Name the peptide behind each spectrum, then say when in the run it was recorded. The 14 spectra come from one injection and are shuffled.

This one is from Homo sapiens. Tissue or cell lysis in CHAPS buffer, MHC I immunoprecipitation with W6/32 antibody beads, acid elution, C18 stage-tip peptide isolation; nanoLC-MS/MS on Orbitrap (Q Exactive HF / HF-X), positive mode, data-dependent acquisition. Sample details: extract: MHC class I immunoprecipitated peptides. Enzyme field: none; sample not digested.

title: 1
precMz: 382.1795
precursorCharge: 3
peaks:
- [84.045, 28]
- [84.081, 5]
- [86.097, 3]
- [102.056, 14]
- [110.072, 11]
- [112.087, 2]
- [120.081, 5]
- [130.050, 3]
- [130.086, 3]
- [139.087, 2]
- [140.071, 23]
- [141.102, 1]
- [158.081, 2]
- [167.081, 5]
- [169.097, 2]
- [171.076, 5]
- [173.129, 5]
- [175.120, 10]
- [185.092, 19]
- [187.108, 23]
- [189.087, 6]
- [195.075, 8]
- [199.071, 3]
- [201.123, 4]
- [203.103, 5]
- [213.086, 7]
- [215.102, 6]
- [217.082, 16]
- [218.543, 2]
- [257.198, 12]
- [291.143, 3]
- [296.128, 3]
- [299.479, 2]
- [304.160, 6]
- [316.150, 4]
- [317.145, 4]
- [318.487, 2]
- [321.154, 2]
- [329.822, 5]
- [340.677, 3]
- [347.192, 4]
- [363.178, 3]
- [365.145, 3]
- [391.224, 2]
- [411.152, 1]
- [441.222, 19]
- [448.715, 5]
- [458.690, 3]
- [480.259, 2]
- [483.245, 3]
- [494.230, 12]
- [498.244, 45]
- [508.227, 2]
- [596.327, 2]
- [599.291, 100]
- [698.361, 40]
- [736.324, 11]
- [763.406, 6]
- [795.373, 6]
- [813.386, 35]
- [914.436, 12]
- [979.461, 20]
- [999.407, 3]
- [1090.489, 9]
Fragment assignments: 175.120 y1 +R, 304.160 y2 +E, 441.222 y3 +H, 498.244 y4 +G, 599.291 y5 +T, 698.361 y6 +V, 813.386 y7 +D, 914.436 y8 +T, 291.143 y5-H2O^2+, 340.677 y6-H2O^2+, 795.373 y7-H2O, 448.715 y8-H2O^2+, 213.086 b2-H2O, 102.056 a1, 203.103 a2, 173.129 int VT-CO, 187.108 int DV-CO, 189.087 int TD-CO, 199.071 int TD-H2O, 201.123 int VT, 215.102 int DV, 217.082 int TD, 316.150 int TDV, 84.045 immonium E-H2O, 110.072 immonium H, 112.087 immonium R-NH3
Rank 1: ETTDVTGHER
Confidence: secure, 99%
Recorded at 17.3 min

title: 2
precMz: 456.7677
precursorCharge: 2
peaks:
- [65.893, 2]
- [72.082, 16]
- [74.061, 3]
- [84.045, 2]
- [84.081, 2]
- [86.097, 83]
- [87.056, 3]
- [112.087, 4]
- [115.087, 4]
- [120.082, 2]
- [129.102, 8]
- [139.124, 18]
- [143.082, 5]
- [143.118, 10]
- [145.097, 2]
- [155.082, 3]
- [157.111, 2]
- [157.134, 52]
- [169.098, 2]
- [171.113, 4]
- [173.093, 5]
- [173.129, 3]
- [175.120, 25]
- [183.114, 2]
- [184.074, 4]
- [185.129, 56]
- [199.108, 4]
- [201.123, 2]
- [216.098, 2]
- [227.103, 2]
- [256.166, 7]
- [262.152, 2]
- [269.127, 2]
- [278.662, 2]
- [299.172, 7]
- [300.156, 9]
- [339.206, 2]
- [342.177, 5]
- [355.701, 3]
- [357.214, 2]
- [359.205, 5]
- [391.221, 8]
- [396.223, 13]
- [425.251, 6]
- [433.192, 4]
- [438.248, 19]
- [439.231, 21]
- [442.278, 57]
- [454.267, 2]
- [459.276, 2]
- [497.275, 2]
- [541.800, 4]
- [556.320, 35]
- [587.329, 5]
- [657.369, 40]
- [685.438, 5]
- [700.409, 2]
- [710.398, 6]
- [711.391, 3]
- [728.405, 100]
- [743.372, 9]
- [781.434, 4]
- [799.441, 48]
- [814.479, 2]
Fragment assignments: 175.120 y1 +R, 442.278 y4 +PAV, 556.320 y5 +N, 278.662 y5^2+, 657.369 y6 +T, 728.405 y7 +A, 799.441 y8 +A, 185.129 b2 +LA, 256.166 b3 +A, 357.214 b4 +T, 425.251 y4-NH3, 710.398 y7-H2O, 355.701 y7-H2O^2+, 781.434 y8-H2O, 391.221 y8-H2O^2+, 339.206 b4-H2O, 157.134 a2, 115.087 int AA-CO, 143.082 int AA, 143.118 int AV-CO, 145.097 int AT-CO, 155.082 int AT-H2O, 169.098 int PA, 171.113 int AV, 173.093 int AT, 216.098 int TN, 72.082 immonium V, 74.061 immonium T, 86.097 immonium L/I, 87.056 immonium N, 112.087 immonium R-NH3
Rank 1: LAATNPAVR
Confidence: secure, 99%
Recorded at 33.7 min

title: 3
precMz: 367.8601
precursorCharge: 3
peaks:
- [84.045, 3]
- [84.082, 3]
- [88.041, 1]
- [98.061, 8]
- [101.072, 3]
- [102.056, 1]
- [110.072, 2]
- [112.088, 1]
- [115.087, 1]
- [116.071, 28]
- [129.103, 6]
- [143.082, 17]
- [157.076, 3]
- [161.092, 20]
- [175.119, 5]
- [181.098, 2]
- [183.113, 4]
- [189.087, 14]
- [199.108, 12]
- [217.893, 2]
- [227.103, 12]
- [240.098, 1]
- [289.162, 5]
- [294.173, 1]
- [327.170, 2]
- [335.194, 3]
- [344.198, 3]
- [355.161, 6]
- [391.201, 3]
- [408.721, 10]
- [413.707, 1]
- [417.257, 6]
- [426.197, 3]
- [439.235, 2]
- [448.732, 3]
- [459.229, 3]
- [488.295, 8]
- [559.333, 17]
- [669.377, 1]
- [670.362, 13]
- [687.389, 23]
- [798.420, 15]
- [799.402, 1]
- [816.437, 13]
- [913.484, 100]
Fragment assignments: 175.119 y1 +R, 289.162 y2 +N, 417.257 y3 +K, 488.295 y4 +A, 559.333 y5 +A, 687.389 y6 +Q, 344.198 y6^2+, 816.437 y7 +E, 408.721 y7^2+, 913.484 y8 +P, 189.087 b2 +ST, 670.362 y6-NH3, 798.420 y7-H2O, 799.402 y7-NH3, 448.732 y8-NH3^2+, 161.092 a2, 115.087 int AA-CO, 143.082 int AA, 181.098 int TP-H2O, 199.108 int TP, 227.103 int PE, 355.161 int PEQ, 426.197 int PEQA, 84.045 immonium E-H2O, 84.082 immonium K-NH3, 101.072 immonium Q, 102.056 immonium E, 112.088 immonium R-NH3
Rank 1: STPEQAAKNR
Confidence: secure, 99%
Recorded at 14.3 min

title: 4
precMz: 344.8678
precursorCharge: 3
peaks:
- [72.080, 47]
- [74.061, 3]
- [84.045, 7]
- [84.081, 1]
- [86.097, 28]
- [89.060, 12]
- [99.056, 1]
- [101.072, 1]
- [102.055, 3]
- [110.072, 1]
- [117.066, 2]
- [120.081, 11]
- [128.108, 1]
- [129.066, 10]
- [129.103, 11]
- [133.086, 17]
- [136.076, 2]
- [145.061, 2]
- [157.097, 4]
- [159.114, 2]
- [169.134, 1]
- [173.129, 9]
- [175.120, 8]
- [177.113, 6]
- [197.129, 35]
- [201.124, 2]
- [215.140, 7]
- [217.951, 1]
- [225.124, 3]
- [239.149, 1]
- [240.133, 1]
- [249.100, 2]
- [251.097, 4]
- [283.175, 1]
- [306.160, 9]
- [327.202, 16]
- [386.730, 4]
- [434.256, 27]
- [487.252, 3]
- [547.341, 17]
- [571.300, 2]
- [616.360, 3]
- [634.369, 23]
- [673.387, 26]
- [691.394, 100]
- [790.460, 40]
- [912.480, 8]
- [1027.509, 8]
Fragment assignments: 175.120 y1 +R, 306.160 y2 +M, 434.256 y3 +K, 547.341 y4 +I, 634.369 y5 +S, 691.394 y6 +G, 790.460 y7 +V, 616.360 y5-H2O, 673.387 y6-H2O, 386.730 y7-H2O^2+, 225.124 b2-H2O, 102.055 a1, 215.140 a2, 117.066 int GS-CO, 129.103 int VG-CO, 145.061 int GS, 157.097 int VG, 173.129 int SI-CO, 201.124 int SI, 72.080 immonium V, 84.045 immonium E-H2O, 84.081 immonium K-NH3, 86.097 immonium L/I
Rank 1: EIVGSIKMR
Confidence: secure, 99%
Recorded at 45.6 min

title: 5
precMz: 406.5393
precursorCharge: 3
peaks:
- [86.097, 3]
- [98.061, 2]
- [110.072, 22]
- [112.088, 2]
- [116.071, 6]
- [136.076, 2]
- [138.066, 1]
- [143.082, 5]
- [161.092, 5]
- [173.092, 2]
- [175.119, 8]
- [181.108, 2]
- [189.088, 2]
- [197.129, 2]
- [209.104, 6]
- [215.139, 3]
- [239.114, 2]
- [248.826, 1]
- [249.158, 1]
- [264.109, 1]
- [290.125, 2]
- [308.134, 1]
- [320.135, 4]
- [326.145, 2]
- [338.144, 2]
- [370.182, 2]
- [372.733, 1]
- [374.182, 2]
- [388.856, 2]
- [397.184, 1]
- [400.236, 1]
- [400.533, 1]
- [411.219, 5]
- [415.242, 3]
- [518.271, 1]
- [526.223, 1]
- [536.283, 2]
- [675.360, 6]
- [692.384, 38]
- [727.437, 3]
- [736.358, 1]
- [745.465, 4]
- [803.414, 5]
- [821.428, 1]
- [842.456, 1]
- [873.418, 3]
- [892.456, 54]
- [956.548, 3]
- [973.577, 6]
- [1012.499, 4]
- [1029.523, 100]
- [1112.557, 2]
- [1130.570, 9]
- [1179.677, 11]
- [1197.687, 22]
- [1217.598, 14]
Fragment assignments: 175.119 y1 +R, 692.384 y5, 821.428 y6 +E, 411.219 y6^2+, 892.456 y7 +A, 1029.523 y8 +H, 1130.570 y9 +T, 189.088 b2 +ST, 326.145 b3 +H, 397.184 b4 +A, 526.223 b5 +E, 415.242 y3-NH3, 675.360 y5-NH3, 803.414 y6-H2O, 1012.499 y8-NH3, 1112.557 y9-H2O, 308.134 b3-H2O, 161.092 a2, 400.533 prec-H2O^3+, 1217.598 prec, 181.108 int HA-CO, 209.104 int HA, 239.114 int TH, 320.135 int HAE-H2O, 338.144 int HAE, 518.271 int PYTR, 110.072 immonium H, 112.088 immonium R-NH3, 136.076 immonium Y
Rank 1: STHAEPYTRR
Confidence: secure, 99%
Recorded at 15.3 min

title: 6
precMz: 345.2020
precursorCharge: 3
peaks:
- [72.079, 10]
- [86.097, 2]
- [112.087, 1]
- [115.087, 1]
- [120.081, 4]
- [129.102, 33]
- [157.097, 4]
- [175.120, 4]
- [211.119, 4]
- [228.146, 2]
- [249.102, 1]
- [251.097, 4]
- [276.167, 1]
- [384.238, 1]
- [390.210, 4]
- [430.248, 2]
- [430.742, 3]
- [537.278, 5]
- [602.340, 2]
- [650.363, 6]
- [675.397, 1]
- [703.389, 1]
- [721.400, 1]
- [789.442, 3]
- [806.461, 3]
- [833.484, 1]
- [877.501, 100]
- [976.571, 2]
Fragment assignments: 175.120 y1 +R, 276.167 y2 +T, 390.210 y3 +N, 537.278 y4 +F, 650.363 y5 +I, 806.461 y6 +R, 877.501 y7 +A, 976.571 y8 +V, 157.097 b2 +GV, 384.238 b4 +AR, 430.248 b8^2+, 789.442 y6-NH3, 430.742 y7-NH3^2+, 129.102 a2, 228.146 int AR, 72.079 immonium V, 86.097 immonium L/I, 112.087 immonium R-NH3, 120.081 immonium F
Rank 1: GVARIFNTR
Confidence: secure, 99%
Recorded at 43.2 min

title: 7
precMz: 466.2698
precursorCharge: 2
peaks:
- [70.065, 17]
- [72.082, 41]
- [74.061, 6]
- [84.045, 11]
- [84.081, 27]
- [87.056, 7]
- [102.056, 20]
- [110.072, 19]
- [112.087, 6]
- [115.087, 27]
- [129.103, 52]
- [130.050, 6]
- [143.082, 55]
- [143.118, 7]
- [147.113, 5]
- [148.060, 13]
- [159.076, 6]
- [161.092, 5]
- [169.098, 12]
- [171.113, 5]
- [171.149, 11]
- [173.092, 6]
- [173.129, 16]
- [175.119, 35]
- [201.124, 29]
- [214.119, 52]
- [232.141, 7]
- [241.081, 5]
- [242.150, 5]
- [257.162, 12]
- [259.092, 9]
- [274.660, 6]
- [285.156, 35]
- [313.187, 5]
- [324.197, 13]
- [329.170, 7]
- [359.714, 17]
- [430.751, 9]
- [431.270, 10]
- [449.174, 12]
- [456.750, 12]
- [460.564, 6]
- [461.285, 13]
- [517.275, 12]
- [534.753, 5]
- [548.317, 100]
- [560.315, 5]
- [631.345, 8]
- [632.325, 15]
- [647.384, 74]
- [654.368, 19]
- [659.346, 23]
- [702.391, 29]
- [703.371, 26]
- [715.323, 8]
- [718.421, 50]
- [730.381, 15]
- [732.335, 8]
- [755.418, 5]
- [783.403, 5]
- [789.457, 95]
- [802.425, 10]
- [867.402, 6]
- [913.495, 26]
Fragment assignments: 175.119 y1 +R, 461.285 y4 +SAK, 548.317 y5 +S, 274.660 y5^2+, 647.384 y6 +V, 324.197 y6^2+, 718.421 y7 +A, 359.714 y7^2+, 789.457 y8 +A, 430.751 y9^2+ +A, 143.082 b2 +AA, 214.119 b3 +A, 285.156 b4 +A, 115.087 a2, 257.162 a4, 143.118 int AV-CO, 159.076 int SA, 171.113 int AV, 242.150 int AAV, 313.187 int AAAV, 72.082 immonium V, 84.081 immonium K-NH3, 112.087 immonium R-NH3
Rank 1: AAAAVSSAKR
Confidence: secure, 99%
Recorded at 14.2 min

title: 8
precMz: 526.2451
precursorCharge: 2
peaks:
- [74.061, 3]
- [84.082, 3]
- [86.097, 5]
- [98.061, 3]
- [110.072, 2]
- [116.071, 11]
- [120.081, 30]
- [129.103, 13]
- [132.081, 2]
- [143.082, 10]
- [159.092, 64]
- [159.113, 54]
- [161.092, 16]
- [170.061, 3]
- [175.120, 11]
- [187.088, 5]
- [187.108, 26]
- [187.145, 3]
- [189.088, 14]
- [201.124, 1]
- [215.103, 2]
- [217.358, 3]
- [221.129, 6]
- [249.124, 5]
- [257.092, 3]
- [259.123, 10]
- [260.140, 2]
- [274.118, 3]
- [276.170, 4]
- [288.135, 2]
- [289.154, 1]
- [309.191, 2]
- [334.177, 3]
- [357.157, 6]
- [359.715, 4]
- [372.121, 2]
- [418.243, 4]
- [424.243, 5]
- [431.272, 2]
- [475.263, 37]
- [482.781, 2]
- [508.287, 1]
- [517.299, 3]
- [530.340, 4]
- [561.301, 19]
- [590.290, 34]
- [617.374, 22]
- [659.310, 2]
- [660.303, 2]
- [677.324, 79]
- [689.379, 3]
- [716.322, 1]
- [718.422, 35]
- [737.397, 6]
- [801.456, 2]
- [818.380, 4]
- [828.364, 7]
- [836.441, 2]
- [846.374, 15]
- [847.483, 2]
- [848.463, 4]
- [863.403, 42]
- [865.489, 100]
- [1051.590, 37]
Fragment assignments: 175.120 y1 +R, 418.243 y4 +GSV, 475.263 y5 +G, 590.290 y6 +D, 677.324 y7 +S, 863.403 y8 +W, 189.088 b2 +ST, 659.310 y7-H2O, 660.303 y7-NH3, 846.374 y8-NH3, 357.157 b3-H2O, 161.092 a2, 159.113 int SV-CO, 187.108 int SV, 260.140 int TW-CO, 274.118 int WS, 288.135 int TW, 74.061 immonium T, 159.092 immonium W
Rank 1: STWSDGGSVR
Confidence: secure, 99%
Recorded at 34.1 min

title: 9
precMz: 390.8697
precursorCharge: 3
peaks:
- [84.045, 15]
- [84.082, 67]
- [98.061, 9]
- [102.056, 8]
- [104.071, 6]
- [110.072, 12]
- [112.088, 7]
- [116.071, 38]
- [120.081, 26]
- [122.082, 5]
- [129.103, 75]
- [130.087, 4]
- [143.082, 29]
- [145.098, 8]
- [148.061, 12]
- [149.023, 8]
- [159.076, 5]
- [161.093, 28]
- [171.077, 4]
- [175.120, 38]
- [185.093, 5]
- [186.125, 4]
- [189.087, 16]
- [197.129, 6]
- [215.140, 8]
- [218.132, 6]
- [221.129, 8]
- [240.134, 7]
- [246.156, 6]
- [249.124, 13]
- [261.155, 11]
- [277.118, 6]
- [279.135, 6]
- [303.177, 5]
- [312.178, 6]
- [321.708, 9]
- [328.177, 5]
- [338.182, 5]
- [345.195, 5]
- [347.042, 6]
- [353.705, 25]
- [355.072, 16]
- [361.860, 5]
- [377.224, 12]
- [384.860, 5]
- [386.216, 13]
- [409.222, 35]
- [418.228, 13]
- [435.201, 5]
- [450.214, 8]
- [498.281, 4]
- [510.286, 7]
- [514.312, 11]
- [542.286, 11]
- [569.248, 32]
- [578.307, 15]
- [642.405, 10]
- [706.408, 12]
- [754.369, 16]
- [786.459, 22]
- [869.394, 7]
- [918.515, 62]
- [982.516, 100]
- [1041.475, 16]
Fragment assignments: 175.120 y1 +R, 303.177 y2 +Q, 450.214 y3 +M[+15.9949], 578.307 y4 +K, 706.408 y5 +K, 353.705 y5^2+, 418.228 y6^2+ +E, 982.516 y7 +F, 328.177 y7^3+, 542.286 y8^2+ +T, 361.860 y8^3+, 189.087 b2 +ST, 386.216 y3-CH4SO, 514.312 y4-CH4SO, 642.405 y5-CH4SO, 321.708 y5-CH4SO^2+, 345.195 y5-NH3^2+, 409.222 y6-H2O^2+, 918.515 y7-CH4SO, 510.286 y8-CH4SO^2+, 171.077 b2-H2O, 161.093 a2, 84.045 immonium E-H2O, 84.082 immonium K-NH3, 102.056 immonium E, 112.088 immonium R-NH3, 120.081 immonium F
Rank 1: STFEKKM[+15.9949]QR
Confidence: secure, 99%
Recorded at 11.6 min

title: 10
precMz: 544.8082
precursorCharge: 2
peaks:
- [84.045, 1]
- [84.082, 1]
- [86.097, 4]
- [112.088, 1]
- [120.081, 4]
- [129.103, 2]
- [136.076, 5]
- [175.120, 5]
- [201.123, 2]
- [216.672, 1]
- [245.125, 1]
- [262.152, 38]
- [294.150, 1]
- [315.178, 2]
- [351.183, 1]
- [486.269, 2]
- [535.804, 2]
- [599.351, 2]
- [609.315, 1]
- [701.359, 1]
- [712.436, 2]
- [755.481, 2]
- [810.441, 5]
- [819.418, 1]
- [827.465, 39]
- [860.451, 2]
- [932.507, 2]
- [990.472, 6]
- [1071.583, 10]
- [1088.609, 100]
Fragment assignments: 175.120 y1 +R, 262.152 y2 +S, 819.418 y7, 932.507 y8 +I, 486.269 b4, 599.351 b5 +I, 712.436 b6 +I, 827.465 b7 +D, 245.125 y2-NH3, 810.441 b7-NH3, 535.804 prec-H2O^2+, 1088.609 prec, 201.123 int IS, 84.045 immonium E-H2O, 86.097 immonium L/I, 112.088 immonium R-NH3
Rank 1: RISEIIDSR
Confidence: secure, 99%
Recorded at 40.9 min

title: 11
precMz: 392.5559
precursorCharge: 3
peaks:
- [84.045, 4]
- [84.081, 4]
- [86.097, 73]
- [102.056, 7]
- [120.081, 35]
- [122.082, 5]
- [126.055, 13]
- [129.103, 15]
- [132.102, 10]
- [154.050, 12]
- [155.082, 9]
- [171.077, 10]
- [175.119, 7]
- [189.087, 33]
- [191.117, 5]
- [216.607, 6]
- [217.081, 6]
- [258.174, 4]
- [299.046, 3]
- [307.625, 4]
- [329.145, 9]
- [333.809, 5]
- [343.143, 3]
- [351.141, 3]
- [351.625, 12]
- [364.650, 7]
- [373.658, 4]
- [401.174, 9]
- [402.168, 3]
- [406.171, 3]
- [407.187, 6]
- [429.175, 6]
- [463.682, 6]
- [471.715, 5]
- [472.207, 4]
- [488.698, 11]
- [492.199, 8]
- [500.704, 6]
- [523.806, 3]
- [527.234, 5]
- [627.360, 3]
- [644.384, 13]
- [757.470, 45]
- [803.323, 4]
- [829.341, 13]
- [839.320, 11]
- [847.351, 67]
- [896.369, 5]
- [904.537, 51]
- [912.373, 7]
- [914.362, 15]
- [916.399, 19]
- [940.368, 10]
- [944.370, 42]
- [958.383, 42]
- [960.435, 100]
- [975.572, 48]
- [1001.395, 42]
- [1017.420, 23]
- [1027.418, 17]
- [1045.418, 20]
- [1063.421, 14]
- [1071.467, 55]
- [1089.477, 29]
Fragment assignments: 175.119 y1 +R, 258.174 y4^2+ +RLA, 644.384 y5 +E, 757.470 y6 +L, 904.537 y7 +F, 975.572 y8 +A, 523.806 y9^2+ +A, 627.360 y5-NH3, 102.056 a1, 84.045 immonium E-H2O, 86.097 immonium L/I, 120.081 immonium F
Rank 1: EAAFLERLAR
Confidence: secure, 98%
Recorded at 62.1 min

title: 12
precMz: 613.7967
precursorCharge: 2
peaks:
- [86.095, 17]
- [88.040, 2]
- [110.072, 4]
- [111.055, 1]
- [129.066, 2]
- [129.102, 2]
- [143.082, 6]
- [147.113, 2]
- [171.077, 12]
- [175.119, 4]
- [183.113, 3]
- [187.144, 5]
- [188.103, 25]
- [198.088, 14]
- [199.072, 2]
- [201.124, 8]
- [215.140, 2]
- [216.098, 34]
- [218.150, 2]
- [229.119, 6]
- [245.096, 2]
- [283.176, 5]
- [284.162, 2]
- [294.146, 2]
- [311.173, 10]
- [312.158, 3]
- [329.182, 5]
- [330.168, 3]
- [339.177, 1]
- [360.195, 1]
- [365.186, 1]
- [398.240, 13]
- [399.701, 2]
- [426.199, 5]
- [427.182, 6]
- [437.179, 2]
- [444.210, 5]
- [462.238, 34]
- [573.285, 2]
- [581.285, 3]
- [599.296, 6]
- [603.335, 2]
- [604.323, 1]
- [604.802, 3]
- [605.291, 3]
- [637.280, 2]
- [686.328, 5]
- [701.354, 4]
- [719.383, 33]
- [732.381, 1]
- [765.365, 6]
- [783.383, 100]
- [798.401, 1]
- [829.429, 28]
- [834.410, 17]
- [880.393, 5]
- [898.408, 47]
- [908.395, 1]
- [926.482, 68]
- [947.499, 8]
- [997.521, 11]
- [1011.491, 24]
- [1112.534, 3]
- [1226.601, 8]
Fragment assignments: 147.113 y1 +K, 218.150 y2 +A, 365.186 y3 +M[+15.9949], 462.238 y4 +P, 599.296 y5 +H, 686.328 y6 +S, 783.383 y7 +P, 898.408 y8 +D, 1011.491 y9 +I, 1112.534 y10 +T, 216.098 b2 +NT, 329.182 b3 +I, 444.210 b4 +D, 129.102 y1-H2O, 201.124 y2-NH3, 398.240 y4-CH4SO, 719.383 y7-CH4SO, 834.410 y8-CH4SO, 880.393 y8-H2O, 947.499 y9-CH4SO, 198.088 b2-H2O, 199.072 b2-NH3, 311.173 b3-H2O, 312.158 b3-NH3, 426.199 b4-H2O, 427.182 b4-NH3, 188.103 a2, 187.144 int TI-CO, 215.140 int TI, 229.119 int ID, 245.096 int PM[+15.9949], 330.168 int TID, 437.179 int DPSH, 637.280 int PSHPM[+15.9949]A, 86.095 immonium L/I, 88.040 immonium D, 110.072 immonium H
Rank 1: NTIDPSHPM[+15.9949]AK
Confidence: secure, 99%
Recorded at 25.0 min

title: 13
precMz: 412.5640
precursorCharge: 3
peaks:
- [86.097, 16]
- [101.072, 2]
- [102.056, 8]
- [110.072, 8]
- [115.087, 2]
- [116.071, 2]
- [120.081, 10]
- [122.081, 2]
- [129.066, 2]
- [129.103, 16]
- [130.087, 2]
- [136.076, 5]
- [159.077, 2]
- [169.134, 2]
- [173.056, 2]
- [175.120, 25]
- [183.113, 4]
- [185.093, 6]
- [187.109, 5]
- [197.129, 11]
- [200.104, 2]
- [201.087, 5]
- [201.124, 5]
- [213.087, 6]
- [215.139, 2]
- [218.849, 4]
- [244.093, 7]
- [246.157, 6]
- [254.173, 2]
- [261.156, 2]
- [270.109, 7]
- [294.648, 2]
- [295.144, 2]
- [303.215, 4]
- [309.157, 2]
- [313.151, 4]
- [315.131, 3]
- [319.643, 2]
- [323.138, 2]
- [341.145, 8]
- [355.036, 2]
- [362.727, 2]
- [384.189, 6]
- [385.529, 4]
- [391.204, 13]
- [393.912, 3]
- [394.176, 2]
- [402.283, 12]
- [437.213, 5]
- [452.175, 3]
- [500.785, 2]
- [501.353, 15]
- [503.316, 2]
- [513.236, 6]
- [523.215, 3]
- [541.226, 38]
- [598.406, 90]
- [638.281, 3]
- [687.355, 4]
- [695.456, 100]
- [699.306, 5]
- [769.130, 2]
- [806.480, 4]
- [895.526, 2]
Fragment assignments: 175.120 y1 +R, 303.215 y2 +K, 402.283 y3 +V, 501.353 y4 +V, 598.406 y5 +P, 695.456 y6 +P, 895.526 y8 +AE, 213.087 b2 +PD, 270.109 b3 +G, 341.145 b4 +A, 541.226 b6 +AE, 638.281 b7 +P, 806.480 y7-H2O, 323.138 b4-H2O, 394.176 b5-H2O, 523.215 b6-H2O, 185.093 a2, 313.151 a4, 101.072 int GA-CO, 129.066 int GA, 169.134 int PV-CO, 173.056 int DG, 197.129 int PV, 200.104 int GAA, 201.087 int AE, 244.093 int DGA, 315.131 int DGAA, 102.056 immonium E
Rank 1: PDGAAEPPVVKR
Confidence: secure, 99%
Recorded at 32.7 min

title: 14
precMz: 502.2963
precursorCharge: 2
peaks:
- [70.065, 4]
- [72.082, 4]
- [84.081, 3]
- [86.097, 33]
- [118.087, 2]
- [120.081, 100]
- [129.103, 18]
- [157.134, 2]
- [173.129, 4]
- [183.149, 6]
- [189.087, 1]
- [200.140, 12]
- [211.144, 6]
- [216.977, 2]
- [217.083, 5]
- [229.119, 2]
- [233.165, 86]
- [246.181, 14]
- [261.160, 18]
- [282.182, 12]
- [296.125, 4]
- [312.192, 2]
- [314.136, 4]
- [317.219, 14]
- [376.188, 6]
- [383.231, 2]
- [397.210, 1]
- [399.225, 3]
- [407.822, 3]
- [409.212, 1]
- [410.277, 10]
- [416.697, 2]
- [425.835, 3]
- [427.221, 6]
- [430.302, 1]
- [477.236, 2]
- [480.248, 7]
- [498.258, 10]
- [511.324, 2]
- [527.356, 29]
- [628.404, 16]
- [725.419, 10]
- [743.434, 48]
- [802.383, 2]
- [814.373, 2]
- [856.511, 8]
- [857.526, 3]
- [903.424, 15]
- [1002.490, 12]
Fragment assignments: 118.087 y1 +V, 246.181 y2 +K, 317.219 y3 +A, 430.302 y4 +I, 527.356 y5 +P, 628.404 y6 +T, 743.434 y7 +D, 856.511 y8 +L, 261.160 b2 +FL, 376.188 b3 +D, 477.236 b4 +T, 725.419 y7-H2O, 233.165 a2, 183.149 int PI-CO, 189.087 int DT-CO, 200.140 int AK, 211.144 int PI, 217.083 int DT, 229.119 int LD, 282.182 int PIA, 296.125 int DTP-H2O, 312.192 int TPI, 314.136 int DTP, 383.231 int TPIA, 410.277 int PIAK, 427.221 int LDTP, 70.065 immonium P, 72.082 immonium V, 84.081 immonium K-NH3, 86.097 immonium L/I, 120.081 immonium F
Rank 1: FLDTPIAKV
Confidence: secure, 99%
Recorded at 72.0 min